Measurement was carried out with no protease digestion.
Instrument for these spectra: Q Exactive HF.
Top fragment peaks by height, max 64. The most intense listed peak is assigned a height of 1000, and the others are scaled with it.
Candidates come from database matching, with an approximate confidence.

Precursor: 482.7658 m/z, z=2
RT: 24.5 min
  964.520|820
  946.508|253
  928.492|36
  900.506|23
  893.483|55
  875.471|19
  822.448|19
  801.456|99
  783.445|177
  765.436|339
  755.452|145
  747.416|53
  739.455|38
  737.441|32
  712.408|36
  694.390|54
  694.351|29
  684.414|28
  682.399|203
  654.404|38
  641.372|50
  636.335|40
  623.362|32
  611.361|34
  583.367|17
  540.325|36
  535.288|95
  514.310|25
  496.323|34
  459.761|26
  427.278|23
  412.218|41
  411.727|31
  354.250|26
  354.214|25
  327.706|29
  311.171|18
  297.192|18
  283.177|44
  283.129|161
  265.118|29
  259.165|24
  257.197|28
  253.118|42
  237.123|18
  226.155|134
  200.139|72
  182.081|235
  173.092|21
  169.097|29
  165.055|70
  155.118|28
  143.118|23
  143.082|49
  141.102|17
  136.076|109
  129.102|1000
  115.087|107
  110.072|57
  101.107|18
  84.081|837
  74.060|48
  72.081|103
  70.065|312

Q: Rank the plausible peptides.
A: AAKRSPATY (99%)

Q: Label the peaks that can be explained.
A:
182.08 y(1)+
283.13 y(2)+
694.35 y(6)+
822.45 y(7)+
411.73 y(7)++
893.48 y(8)+
143.08 b(2)+
427.28 b(4)+
514.31 b(5)+
611.36 b(6)+
682.40 b(7)+
783.45 b(8)+
265.12 y(2)-H2O+
875.47 y(8)-H2O+
765.44 b(8)-H2O+
115.09 a(2)+
583.37 a(6)+
654.40 a(7)+
755.45 a(8)+
964.52 p+
70.07 immonium P
74.06 immonium T
84.08 immonium K-NH3
101.11 immonium K
136.08 immonium Y

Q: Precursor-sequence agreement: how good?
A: The m/z calculates to 482.7642, so the error is +3.4 ppm.

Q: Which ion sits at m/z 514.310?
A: m/z 514.310 is assigned as b(5)+, that is, the first 5 residues (AAKRS), charge 1+.